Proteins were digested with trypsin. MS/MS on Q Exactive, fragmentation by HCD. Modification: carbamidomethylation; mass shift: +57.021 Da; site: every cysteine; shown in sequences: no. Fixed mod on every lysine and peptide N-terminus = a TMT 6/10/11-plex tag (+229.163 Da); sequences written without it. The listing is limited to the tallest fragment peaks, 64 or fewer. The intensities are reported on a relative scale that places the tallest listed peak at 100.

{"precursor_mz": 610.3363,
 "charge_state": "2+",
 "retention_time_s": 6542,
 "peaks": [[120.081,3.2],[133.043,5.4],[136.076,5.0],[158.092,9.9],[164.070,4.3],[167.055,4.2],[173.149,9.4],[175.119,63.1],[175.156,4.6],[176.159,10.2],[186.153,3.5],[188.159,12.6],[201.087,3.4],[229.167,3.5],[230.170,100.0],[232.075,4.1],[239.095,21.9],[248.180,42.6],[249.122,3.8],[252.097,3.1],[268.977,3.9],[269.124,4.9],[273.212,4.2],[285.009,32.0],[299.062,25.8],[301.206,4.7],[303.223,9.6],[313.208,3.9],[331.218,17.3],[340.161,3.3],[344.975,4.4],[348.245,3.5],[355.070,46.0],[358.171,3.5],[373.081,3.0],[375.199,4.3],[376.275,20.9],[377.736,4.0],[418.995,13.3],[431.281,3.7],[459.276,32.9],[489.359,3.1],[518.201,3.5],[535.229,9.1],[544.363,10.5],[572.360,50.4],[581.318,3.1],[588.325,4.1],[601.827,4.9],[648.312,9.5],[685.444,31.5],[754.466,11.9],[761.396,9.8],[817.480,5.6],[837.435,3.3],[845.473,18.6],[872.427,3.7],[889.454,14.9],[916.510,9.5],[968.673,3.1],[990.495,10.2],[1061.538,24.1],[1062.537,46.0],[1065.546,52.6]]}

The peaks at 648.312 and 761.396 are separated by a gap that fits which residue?
The residue matching the gap of 113.084 is leucine or isoleucine (L/I), residue mass 113.084.

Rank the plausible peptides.
TQILCAER (confident)

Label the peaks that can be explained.
m/z 133.043: imm C(cam)
m/z 158.092: y1-NH3
m/z 175.119: y1
m/z 230.170: whole tag
m/z 303.223: a1
m/z 331.218: b1
m/z 358.171: y3-NH3
m/z 375.199: y3
m/z 431.281: a2
m/z 459.276: b2
m/z 518.201: y4-NH3
m/z 535.229: y4
m/z 544.363: a3
m/z 572.360: b3
m/z 601.827: parent-NH3++
m/z 648.312: y5
m/z 685.444: b4
m/z 761.396: y6
m/z 817.480: a5
m/z 845.473: b5
m/z 872.427: y7-NH3
m/z 889.454: y7
m/z 916.510: b6

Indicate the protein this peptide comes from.
ATP-dependent RNA helicase DHX58 (DHX58, Q96C10), residues 318 to 325.

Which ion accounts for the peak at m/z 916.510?
It is b6 at m/z 916.510: the first 6 residues (TQILCA), charge 1+.

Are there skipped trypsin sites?
None present.